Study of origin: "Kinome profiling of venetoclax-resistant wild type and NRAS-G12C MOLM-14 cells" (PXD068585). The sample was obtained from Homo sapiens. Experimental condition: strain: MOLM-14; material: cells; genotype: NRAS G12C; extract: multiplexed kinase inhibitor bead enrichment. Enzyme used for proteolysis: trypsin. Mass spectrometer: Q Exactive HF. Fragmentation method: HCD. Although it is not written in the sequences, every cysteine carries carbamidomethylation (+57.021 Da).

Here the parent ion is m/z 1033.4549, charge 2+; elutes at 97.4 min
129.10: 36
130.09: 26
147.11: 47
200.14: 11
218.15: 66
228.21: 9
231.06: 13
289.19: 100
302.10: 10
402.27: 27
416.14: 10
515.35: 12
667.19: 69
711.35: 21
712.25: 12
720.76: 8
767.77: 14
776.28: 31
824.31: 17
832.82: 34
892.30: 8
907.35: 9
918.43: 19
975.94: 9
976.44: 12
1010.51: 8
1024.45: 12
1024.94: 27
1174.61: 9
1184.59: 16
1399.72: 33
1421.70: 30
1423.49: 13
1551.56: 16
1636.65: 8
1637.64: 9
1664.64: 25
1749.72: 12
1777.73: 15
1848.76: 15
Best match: DDANNDPQWSEEQLIAAK with a sodium ion in place of a proton (+21.982 Da) (unlocalised) (very likely, 90%)
Source protein: Bifunctional phosphoribosylaminoimidazole carboxylase/phosphoribosylaminoimidazole succinocarboxamide synthetase (PAICS, P22234); Location: 132-149; Species: Homo sapiens; Measured neutral mass: 2064.895 Da
Interpreted peaks:
129.10: y1-H2O
130.09: y1-NH3
147.11: y1
200.14: y2-H2O
218.15: y2
231.06: b2
289.19: y3
302.10: b3
402.27: y4
416.14: b4
515.35: y5
667.19: b6
892.30: b8
918.43: y16^2
975.94: y17^2
976.44: y17^2 M+1
1024.45: p-H2O^2
1024.94: p-NH3^2
1174.61: y10
1399.72: y12
1423.49: b12
1551.56: b13
1636.65: a14
1637.64: a14 M+1
1664.64: b14
1749.72: a15
1777.73: b15
1848.76: b16